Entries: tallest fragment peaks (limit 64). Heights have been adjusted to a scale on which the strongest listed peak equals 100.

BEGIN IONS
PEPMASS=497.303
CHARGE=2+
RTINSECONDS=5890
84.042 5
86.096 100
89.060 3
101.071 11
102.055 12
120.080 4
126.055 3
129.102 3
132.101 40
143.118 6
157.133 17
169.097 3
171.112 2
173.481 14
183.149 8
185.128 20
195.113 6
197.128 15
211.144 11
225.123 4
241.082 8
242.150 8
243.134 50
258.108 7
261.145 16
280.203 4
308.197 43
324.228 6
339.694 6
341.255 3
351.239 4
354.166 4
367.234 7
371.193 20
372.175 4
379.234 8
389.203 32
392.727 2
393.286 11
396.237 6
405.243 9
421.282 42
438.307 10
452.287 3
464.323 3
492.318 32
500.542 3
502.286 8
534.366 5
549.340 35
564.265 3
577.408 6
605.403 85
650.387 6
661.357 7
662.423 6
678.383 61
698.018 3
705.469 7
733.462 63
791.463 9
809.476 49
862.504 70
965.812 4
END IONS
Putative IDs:
#1 IAPPLLQEL: secure
Mods: none
Elemental formula: C47H80N10O13
Monoisotopic mass: 992.5906 Da
Bonds covered: 6 of 8
Protein: Fatty acid synthase (FASN, P49327)
Protein positions: 690-698
Observed mass: 992.591 Da
Peaks accounted for:
* 86.096 = immonium L/I
* 101.071 = immonium Q
* 102.055 = immonium E
* 132.101 = y1
* 157.133 = a2
* 169.097 = internal AP
* 183.149 = internal PL-CO
* 185.128 = b2
* 195.113 = internal PP
* 211.144 = internal PL
* 242.150 = internal LQ
* 243.134 = y2-H2O
* 258.108 = internal QE
* 261.145 = y2
* 308.197 = internal PPL
* 324.228 = internal PLL
* 351.239 = a4
* 371.193 = y3-H2O
* 372.175 = y3-NH3
* 379.234 = b4
* 389.203 = y3
* 421.282 = internal PPLL
* 452.287 = internal PLLQ
* 464.323 = a5
* 492.318 = b5
* 502.286 = y4
* 549.340 = internal PPLLQ
* 577.408 = a6
* 605.403 = b6
* 678.383 = internal PPLLQE
* 705.469 = a7
* 733.462 = b7
* 791.463 = y7-H2O
* 809.476 = y7
* 862.504 = b8

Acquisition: The sample is from Homo sapiens. Experimental condition: run type: fraction series; strain: SK-N-MC expressing HLA-A*02:01; material: cells; health: Ewing sarcoma; treatment: untreated; extract: HLA class I peptides (bb7.2 immunoprecipitation); fraction: 4. Was there a digestion step? No, the peptides were measured without protease treatment. For these measurements the instrument was Orbitrap Fusion.